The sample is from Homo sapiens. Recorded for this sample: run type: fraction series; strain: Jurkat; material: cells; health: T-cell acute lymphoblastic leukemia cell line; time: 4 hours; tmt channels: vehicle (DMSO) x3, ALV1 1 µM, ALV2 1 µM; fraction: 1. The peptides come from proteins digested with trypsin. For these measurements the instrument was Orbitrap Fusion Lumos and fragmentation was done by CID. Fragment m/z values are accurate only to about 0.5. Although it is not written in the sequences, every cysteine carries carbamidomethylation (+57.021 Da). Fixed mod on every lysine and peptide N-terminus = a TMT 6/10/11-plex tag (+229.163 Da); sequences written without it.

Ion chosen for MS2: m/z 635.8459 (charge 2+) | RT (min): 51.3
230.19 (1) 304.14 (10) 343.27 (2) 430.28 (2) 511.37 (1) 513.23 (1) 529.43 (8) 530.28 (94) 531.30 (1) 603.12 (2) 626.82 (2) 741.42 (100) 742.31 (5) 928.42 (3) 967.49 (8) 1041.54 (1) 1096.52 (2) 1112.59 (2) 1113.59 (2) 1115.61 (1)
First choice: LSVPDPEER
Probability correct: 99%
Precursor error: +0.4 ppm | Intensity explained: 94% | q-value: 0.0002 | Species: Homo sapiens
Fragment matches:
230.19 (1) [unknown] 304.14 (10) [y2] 343.27 (2) [b1] 430.28 (2) [b2] 511.37 (1) [b3-H2O] 513.23 (1) [y4-NH3] 529.43 (8) [b3] 530.28 (94) [y4] 531.30 (1) [y4 isotope] 603.12 (2) [unknown] 626.82 (2) [parent-H2O++] 741.42 (100) [b5] 742.31 (5) [unknown] 928.42 (3) [y8] 967.49 (8) [b7] 1041.54 (1) [unknown] 1096.52 (2) [b8] 1112.59 (2) [unknown] 1113.59 (2) [unknown] 1115.61 (1) [unknown]